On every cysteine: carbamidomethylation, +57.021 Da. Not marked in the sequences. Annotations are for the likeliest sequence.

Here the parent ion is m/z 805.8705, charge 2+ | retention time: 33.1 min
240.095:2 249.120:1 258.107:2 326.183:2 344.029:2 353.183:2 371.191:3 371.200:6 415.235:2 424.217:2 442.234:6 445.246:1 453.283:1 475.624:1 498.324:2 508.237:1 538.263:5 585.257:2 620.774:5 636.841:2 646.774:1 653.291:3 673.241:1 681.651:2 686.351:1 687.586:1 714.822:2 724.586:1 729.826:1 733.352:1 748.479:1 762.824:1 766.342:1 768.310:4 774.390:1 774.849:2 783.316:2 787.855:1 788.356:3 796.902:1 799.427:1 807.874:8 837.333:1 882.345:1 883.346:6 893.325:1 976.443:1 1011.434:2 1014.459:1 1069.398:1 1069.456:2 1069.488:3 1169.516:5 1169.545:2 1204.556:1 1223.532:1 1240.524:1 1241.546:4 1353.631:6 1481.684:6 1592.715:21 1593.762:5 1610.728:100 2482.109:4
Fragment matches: 1610.728 parent; 1481.684 y_13; 442.234 b_4; 883.346 y_7; 1353.631 y_12; 538.263 y_4; 1169.516 y_10; 620.774 y_11++; 768.310 y_6; 653.291 y_5; 371.191 b_3; 585.257 y_10++; 240.095 b_2-H2O; 1011.434 y_8; 258.107 b_2; 353.183 b_3-H2O; 424.217 b_4-H2O; 1223.532 y_11-NH3; 1240.524 y_11
Putative peptide: EQIATGKDDDEYAR - 99%
PTMs: none
Molecular formula: C66H103N19O28
Monoisotopic mass: 1609.7220 Da
Error: +2.8 ppm
Intensity explained: 60%
Bonds covered: 9 of 13
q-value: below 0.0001
Species: Schizosaccharomyces pombe
Precursor neutral mass: 1609.726 Da

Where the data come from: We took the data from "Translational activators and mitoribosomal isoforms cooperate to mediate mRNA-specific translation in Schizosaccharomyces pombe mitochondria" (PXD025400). Derived from Schizosaccharomyces pombe 927. Recorded for this sample: material: mitochondria; extract: anti-cMyc immunoprecipitate. Digestion: trypsin. Acquisition was done on timsTOF Pro.